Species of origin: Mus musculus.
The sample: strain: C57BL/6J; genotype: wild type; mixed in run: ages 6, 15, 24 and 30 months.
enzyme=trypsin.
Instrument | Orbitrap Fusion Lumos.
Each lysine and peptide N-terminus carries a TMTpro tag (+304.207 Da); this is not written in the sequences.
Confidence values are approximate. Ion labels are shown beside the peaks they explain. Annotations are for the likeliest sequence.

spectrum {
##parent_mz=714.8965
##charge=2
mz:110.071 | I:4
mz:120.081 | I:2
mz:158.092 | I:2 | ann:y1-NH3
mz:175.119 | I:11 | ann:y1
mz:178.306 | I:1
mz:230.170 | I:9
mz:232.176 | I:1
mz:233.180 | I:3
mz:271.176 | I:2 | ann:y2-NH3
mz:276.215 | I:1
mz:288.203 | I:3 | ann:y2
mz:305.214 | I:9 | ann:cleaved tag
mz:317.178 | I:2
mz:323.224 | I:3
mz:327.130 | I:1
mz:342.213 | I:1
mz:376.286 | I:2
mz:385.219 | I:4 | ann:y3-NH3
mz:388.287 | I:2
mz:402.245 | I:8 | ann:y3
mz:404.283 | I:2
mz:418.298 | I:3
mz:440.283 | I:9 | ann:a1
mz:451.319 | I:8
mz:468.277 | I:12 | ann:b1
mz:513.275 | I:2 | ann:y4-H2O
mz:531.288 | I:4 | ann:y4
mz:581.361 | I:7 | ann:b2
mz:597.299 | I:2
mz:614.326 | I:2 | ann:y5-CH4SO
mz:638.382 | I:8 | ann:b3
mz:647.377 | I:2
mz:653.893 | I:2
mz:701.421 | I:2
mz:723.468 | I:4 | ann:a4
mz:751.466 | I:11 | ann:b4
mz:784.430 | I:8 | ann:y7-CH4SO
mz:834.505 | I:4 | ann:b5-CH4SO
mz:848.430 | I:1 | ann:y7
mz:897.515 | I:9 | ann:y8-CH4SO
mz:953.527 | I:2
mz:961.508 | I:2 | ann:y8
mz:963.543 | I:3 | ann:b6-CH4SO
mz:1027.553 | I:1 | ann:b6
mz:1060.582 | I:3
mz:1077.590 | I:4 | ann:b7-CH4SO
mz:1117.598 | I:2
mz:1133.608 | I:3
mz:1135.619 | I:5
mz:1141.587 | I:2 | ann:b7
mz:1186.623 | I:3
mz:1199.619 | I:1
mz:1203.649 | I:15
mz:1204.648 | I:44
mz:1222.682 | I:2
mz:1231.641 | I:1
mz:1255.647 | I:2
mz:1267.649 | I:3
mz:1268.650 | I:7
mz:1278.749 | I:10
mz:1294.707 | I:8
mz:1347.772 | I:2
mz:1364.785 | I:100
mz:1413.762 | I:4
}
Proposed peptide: YLGLM(+15.99)ENLR
Est. probability: 0.99
Mods: oxidation on M5; Chemical formula: C57[13C]7H106N14[15N]2O18S; Error: +1.2 ppm; Explained intensity: 33%; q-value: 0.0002; Protein match: Unconventional myosin-Ic (Myo1c, Q9WTI7); Location: 648-656; Protein's organism: Mus musculus; Observed mass: 1427.778 Da